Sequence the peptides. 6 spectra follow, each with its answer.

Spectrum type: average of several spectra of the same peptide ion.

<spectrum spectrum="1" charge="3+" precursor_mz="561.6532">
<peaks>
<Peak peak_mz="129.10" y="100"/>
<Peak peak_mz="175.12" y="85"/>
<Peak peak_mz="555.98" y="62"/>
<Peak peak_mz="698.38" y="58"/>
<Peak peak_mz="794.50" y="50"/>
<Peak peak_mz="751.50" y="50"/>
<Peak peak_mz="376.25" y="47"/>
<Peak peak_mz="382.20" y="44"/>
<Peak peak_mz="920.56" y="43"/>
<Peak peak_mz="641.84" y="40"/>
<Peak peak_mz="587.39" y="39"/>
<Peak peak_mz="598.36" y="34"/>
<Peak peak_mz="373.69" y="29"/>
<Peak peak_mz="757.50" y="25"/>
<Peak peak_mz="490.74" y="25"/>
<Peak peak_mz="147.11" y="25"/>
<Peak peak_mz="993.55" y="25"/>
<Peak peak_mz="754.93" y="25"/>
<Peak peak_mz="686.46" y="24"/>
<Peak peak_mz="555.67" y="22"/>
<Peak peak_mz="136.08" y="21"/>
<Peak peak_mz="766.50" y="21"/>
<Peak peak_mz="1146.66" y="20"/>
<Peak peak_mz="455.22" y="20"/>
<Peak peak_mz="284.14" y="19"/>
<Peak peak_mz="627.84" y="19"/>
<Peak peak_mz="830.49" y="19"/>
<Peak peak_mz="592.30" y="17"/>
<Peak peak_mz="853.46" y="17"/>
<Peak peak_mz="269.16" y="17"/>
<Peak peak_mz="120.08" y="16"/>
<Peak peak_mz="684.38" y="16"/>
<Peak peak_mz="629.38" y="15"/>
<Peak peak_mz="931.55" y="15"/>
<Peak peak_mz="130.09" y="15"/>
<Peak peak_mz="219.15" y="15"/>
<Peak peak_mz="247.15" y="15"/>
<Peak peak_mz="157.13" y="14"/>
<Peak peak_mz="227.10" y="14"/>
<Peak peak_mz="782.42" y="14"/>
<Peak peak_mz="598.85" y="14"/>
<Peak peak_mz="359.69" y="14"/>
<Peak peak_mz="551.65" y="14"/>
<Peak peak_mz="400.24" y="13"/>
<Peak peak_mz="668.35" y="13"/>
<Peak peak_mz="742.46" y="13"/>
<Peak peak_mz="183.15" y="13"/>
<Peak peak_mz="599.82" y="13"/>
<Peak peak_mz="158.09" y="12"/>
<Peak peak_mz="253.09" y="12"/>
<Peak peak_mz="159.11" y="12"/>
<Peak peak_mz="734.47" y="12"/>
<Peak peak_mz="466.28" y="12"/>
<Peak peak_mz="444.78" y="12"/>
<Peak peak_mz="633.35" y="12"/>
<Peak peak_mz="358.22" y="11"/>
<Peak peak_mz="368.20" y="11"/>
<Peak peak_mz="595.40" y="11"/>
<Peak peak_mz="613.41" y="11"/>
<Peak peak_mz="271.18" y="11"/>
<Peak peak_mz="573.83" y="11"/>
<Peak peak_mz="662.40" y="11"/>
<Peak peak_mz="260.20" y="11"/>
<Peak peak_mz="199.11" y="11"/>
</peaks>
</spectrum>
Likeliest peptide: SRRHPEYAVSVLLR
Reliability: 99%
Backbone bonds with an ion: 10 of 13
Peak identities: imm. Y 136.08 | y_1-NH3 158.09 | y_1 175.12 | int. PE-CO 199.11 | int. PE 227.10 | b_4(2+) 269.16 | y_2-NH3 271.18 | b_6-NH3(2+) 373.69 | b_6(2+) 382.20 | b_3 400.24 | b_7-NH3(2+) 455.22 | b_8-NH3(2+) 490.74 | precursor-NH3(3+) 555.98 | y_10(2+) 573.83 | y_5 587.39 | b_10(2+) 592.30 | b_11(2+) 641.84 | y_6 686.46 | b_12(2+) 698.38 | b_13(2+) 754.93 | y_7 757.50 | y_8 920.56 | y_10 1146.66

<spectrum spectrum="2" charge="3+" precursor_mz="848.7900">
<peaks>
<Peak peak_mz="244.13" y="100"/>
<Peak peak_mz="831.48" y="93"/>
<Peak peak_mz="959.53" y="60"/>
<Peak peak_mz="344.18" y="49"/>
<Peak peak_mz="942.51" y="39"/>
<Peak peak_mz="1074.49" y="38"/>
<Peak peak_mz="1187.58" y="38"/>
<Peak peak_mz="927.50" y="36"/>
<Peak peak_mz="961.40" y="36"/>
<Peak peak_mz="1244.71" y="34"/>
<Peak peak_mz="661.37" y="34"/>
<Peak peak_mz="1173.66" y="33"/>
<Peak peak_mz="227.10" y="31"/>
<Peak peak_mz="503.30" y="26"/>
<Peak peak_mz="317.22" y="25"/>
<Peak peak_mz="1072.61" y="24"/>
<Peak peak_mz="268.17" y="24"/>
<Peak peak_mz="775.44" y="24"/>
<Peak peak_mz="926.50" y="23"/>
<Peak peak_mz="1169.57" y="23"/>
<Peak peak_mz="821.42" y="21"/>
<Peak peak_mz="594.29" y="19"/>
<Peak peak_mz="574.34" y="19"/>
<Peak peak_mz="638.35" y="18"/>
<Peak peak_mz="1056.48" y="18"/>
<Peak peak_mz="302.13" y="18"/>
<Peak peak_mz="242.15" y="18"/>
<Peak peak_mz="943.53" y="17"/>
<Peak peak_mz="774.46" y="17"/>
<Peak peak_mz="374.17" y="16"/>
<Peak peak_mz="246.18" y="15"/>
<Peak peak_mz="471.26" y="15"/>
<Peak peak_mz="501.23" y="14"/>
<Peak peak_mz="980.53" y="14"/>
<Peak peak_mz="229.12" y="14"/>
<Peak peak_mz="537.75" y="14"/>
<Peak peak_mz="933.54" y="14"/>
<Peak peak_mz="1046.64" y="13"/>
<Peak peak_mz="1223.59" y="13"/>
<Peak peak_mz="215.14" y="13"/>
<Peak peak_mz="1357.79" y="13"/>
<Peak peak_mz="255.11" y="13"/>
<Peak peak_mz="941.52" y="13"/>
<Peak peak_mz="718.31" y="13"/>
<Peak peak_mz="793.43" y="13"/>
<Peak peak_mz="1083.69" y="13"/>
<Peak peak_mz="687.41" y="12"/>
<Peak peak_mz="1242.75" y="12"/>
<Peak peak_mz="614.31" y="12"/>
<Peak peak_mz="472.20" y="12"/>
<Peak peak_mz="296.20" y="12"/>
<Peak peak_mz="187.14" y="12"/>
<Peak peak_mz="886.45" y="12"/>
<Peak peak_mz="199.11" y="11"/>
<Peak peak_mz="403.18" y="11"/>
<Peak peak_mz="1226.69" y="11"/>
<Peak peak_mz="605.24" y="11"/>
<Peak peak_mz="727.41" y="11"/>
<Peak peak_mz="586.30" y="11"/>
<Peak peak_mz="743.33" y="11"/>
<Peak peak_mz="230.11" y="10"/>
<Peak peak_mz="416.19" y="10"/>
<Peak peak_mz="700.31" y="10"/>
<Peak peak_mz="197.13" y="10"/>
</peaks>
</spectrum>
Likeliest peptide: TAETSDLQDLLIATLQGLSAWAVK
Reliability: 99%
Backbone bonds with an ion: 16 of 23
Peak identities: int. TL-CO 187.14 | int. TL-H2O 197.13 | int. TL 215.14 | int. DL 229.12 | int. LQ 242.15 | y_2 246.18 | b_3 302.13 | y_3 317.22 | b_4 403.18 | int. SAWA 416.19 | y_9-H2O(2+) 471.26 | b_5-H2O 472.20 | y_4 503.30 | y_5 574.34 | b_6 605.24 | y_6 661.37 | b_7-H2O 700.31 | y_7 774.46 | y_8 831.48 | y_9-H2O 941.52 | y_9-NH3 942.51 | y_9 959.53 | b_10-H2O 1056.48 | y_10 1072.61 | b_10 1074.49 | b_11-H2O 1169.57 | y_11 1173.66 | b_11 1187.58 | y_12-H2O 1226.69 | y_12 1244.71 | y_13 1357.79

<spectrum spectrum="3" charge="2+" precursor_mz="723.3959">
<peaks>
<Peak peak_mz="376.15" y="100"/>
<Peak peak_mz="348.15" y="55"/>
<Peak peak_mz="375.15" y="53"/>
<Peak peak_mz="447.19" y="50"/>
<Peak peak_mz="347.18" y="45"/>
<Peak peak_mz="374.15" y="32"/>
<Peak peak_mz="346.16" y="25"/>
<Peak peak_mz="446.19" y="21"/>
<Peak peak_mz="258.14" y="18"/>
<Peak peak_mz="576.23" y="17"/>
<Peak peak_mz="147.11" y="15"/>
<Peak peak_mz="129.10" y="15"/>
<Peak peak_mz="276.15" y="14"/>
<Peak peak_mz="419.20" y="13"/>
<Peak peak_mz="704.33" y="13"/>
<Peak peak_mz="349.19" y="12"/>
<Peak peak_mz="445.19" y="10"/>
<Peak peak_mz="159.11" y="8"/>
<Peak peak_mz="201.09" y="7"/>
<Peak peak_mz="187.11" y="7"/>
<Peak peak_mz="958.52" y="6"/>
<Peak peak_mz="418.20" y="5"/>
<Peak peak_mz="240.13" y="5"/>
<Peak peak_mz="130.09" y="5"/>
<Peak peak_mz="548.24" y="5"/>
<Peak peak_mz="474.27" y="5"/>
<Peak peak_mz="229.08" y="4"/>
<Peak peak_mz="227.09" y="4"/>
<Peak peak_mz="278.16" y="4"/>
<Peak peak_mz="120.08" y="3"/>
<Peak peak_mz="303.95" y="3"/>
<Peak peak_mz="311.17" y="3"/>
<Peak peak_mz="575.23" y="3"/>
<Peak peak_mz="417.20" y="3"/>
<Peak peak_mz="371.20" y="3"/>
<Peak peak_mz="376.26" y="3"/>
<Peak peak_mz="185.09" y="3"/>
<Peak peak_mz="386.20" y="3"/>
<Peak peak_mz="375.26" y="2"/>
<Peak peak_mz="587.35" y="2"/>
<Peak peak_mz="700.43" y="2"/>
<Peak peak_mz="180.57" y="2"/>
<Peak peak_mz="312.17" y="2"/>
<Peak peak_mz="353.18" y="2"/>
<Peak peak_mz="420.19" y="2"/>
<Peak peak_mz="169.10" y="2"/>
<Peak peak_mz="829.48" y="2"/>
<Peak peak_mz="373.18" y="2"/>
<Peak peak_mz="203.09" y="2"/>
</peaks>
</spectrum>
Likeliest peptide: SVTTVEELLAQQK
Reliability: 90%
Backbone bonds with an ion: 7 of 12
Source protein: Bacteriophage adsorption protein A (nfrA, P31600)
Peak identities: y_1-H2O 129.10 | y_1-NH3 130.09 | y_1 147.11 | a_2 159.11 | b_2-H2O 169.10 | b_2 187.11 | y_2-NH3 258.14 | y_3-NH3 386.20 | y_4 474.27 | y_5 587.35 | y_6 700.43 | y_7 829.48 | y_8 958.52

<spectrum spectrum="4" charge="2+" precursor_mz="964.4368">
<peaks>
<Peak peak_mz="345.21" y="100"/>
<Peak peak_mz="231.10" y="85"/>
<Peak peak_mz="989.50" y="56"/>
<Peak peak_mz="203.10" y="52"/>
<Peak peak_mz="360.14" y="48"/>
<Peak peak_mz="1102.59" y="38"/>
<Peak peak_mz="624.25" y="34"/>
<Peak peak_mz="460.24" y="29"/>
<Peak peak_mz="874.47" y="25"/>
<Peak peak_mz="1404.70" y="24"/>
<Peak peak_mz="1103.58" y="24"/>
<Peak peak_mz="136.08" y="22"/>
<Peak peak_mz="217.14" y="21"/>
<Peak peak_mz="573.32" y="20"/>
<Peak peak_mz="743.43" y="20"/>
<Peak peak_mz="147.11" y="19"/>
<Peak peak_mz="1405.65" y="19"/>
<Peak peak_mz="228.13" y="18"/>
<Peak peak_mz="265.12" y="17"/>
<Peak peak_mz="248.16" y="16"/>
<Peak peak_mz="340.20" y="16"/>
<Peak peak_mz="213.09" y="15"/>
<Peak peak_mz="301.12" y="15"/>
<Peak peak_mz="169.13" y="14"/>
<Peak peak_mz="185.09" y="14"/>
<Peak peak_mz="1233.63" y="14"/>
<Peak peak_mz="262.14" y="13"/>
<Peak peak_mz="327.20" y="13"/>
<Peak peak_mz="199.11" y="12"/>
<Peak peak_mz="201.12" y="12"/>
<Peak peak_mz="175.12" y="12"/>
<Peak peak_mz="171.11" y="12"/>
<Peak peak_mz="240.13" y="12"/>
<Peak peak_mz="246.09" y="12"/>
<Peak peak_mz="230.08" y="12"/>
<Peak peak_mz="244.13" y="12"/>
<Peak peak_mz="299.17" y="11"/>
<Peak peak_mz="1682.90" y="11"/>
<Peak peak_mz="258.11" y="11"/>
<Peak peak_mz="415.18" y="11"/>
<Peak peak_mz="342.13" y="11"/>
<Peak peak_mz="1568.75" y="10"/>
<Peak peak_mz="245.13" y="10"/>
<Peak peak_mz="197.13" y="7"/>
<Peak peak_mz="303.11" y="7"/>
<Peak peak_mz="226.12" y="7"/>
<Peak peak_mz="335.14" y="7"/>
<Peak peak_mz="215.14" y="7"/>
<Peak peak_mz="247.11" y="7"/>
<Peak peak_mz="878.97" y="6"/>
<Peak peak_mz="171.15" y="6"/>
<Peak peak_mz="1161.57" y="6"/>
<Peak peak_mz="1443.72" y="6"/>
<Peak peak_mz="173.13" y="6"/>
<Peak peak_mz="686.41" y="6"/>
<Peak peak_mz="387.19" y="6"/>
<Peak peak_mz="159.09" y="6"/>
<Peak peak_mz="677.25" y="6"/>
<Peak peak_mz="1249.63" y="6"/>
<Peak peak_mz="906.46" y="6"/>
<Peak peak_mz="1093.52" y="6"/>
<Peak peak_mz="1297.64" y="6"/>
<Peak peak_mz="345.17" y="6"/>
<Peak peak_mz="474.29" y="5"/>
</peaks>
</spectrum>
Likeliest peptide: TEEYGN(deam)MIDMGILDPTK
Reliability: 99%
Backbone bonds with an ion: 12 of 16
Source protein: Chaperonin GroEL (groEL, P0A6F5)
Peak identities: imm. Y 136.08 | y_1 147.11 | int. GI 171.11 | int. PT 199.11 | a_2 203.10 | b_2-H2O 213.09 | int. MI-CO 217.14 | b_2 231.10 | int. MI 245.13 | y_2 248.16 | y_3-H2O 327.20 | b_3-H2O 342.13 | y_3 345.21 | b_3 360.14 | y_4 460.24 | y_5 573.32 | b_6-H2O 677.25 | y_6 686.41 | y_7 743.43 | y_8 874.47 | y_9 989.50 | y_11 1233.63

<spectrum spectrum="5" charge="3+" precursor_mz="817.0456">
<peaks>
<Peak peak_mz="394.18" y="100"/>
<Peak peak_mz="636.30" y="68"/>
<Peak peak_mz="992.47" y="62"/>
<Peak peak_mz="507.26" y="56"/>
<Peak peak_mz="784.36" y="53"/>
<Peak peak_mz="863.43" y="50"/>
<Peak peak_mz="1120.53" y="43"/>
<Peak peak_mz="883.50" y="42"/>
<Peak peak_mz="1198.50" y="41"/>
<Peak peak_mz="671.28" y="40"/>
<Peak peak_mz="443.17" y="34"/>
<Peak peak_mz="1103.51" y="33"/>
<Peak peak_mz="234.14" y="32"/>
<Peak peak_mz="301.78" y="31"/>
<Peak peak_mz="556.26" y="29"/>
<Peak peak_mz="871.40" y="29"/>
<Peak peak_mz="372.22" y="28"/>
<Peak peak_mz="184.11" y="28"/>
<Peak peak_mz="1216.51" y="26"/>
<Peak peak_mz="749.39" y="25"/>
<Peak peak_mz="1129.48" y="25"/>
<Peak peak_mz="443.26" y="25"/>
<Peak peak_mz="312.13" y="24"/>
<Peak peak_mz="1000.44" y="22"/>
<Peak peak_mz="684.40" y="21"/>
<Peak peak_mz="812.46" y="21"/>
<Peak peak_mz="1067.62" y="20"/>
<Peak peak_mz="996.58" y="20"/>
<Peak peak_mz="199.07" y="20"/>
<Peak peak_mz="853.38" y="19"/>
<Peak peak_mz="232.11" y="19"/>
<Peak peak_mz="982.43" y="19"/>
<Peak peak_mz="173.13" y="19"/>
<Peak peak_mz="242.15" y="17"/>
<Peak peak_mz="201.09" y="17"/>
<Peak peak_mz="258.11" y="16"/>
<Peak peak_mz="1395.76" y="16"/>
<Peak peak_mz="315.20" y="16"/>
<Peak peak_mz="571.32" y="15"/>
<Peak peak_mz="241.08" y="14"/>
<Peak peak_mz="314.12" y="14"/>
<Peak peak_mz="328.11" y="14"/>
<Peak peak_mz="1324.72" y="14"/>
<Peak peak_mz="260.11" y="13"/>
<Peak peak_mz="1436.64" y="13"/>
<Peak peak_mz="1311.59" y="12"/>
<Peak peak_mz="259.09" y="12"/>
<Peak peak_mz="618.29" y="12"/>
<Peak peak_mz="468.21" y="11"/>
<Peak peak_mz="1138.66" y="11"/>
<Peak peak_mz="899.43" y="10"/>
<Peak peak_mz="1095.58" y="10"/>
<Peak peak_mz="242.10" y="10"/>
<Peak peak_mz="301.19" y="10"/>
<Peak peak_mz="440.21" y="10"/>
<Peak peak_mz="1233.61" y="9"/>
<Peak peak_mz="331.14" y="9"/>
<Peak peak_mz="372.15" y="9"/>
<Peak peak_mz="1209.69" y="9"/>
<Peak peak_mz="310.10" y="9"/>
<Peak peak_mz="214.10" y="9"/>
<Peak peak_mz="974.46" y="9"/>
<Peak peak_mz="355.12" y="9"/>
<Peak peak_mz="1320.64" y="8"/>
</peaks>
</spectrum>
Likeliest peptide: SSHMIDLSEESLQENIEIC(cam)SK
Reliability: 99%
Backbone bonds with an ion: 17 of 20
Source protein: Fructose-bisphosphate aldolase class 2 (fbaA, P0AB71)
Peak identities: y_2 234.14 | int. EE-H2O 241.08 | int. LQ 242.15 | int. QE 258.11 | int. EE 259.09 | b_3 312.13 | int. QEN 372.15 | y_3 394.18 | b_4 443.17 | y_4 507.26 | b_5 556.26 | y_5-H2O 618.29 | y_5 636.30 | b_6 671.28 | y_6 749.39 | b_7 784.36 | b_8-H2O 853.38 | y_7 863.43 | b_8 871.40 | y_8-H2O 974.46 | b_9-H2O 982.43 | y_8 992.47 | b_9 1000.44 | y_9-NH3 1103.51 | y_9 1120.53 | b_10 1129.48 | b_11-H2O 1198.50 | b_11 1216.51 | y_10 1233.61 | b_12-H2O 1311.59 | y_11 1320.64

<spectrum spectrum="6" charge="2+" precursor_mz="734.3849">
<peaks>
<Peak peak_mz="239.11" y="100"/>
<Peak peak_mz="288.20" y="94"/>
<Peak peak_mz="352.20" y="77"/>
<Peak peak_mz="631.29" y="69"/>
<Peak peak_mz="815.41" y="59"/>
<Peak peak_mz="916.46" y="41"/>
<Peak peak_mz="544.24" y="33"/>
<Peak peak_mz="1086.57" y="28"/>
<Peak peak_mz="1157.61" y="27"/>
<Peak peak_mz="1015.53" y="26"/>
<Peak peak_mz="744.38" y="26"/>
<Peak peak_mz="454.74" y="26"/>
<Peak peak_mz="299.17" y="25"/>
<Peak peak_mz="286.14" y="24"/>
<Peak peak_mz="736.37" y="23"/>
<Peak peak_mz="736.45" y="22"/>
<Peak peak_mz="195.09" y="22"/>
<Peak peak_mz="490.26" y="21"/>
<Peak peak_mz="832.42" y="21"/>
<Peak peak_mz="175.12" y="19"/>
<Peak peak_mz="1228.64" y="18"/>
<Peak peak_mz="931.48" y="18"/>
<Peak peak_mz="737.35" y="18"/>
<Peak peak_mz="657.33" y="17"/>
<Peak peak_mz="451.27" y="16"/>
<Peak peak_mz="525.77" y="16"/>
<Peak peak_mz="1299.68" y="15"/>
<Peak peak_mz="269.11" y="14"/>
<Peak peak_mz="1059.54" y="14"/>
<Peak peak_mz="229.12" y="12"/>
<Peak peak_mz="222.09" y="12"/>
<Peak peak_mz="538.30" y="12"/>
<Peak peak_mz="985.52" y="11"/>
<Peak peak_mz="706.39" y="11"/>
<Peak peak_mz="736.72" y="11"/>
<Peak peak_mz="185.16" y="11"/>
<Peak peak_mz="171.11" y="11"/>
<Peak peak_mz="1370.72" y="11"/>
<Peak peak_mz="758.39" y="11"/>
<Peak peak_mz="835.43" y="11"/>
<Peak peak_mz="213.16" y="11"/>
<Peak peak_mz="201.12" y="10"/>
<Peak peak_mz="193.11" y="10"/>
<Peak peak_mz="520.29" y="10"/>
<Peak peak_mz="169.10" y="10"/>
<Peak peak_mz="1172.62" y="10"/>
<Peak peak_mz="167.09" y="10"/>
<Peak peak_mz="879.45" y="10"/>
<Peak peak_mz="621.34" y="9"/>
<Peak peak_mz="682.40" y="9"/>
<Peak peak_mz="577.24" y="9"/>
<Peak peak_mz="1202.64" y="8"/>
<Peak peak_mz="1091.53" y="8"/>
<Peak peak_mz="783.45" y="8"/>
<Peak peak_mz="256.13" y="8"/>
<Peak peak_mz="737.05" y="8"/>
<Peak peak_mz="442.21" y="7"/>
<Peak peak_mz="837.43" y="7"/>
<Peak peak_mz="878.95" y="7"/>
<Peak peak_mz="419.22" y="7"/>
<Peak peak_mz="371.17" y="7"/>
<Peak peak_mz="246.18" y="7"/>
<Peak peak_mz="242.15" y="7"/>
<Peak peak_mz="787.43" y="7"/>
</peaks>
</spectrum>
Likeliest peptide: THLVSPAMAAAAAVTG
Reliability: 99%
Backbone bonds with an ion: 9 of 15
Source protein: 3-isopropylmalate dehydratase large subunit (leuC, P0A6A6)
Peak identities: b_2 239.11 | int. AAV 242.15 | int. SPA 256.13 | b_3 352.20 | int. PAMA 371.17 | b_8(2+) 419.22 | int. PAMAA 442.21 | b_4 451.27 | b_9(2+) 454.74 | b_10(2+) 490.26 | b_5-H2O 520.29 | b_11(2+) 525.77 | b_5 538.30 | b_7 706.39 | y_9-H2O 744.38 | y_10-H2O 815.41 | b_8 837.43

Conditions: Sampled organism(s): Escherichia coli. Fragmentation = HCD.